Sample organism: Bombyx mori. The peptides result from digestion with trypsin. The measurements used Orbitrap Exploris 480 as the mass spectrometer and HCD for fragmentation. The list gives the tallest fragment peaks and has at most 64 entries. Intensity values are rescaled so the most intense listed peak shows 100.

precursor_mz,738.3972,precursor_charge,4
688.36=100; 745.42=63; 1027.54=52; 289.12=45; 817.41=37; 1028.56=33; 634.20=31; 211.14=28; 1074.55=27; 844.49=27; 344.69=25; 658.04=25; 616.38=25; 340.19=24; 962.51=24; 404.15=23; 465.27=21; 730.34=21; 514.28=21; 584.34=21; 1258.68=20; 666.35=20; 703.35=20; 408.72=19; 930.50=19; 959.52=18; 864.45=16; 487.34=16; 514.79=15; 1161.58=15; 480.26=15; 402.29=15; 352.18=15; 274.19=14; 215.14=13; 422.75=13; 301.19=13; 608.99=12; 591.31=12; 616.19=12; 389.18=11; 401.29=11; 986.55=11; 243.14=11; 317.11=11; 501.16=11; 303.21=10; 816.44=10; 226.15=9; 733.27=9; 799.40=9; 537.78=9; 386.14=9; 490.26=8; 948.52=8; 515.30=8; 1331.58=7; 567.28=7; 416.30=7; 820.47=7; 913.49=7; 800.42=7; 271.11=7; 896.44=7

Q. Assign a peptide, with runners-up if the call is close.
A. KPQPDHILVTEPKDEPVPLEPTSEVR
Certainty: 99%
Next best: none

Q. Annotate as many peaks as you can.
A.
- y2 +VR, 274.19
- y4 +SE, 490.26
- y5 +T, 591.31
- y6 +P, 688.36
- y6++, 344.69
- y7 +E, 817.41
- y8 +L, 930.50
- y9 +P, 1027.54
- y9++, 514.28
- b2 +KP, 226.15
- b6, 703.35
- b6++, 352.18
- b7 +I, 816.44
- b7++, 408.72
- b8++ +L, 465.27
- b11 +VTE, 1258.68
- b15++, 864.45
- b16+++ +P, 608.99
- b17++ +V, 962.51
- internal-PLE, 340.19
- internal-PKDEP, 567.28
- internal-PKDEPV, 666.35

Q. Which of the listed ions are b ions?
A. b2, b6, b7, b8, b11, b15, b16 and b17.

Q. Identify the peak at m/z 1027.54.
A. m/z 1027.54 represents y9, namely the last 9 residues (PLEPTSEVR), charge 1+.

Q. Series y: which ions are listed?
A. y2, y4, y5, y6, y7, y8 and y9.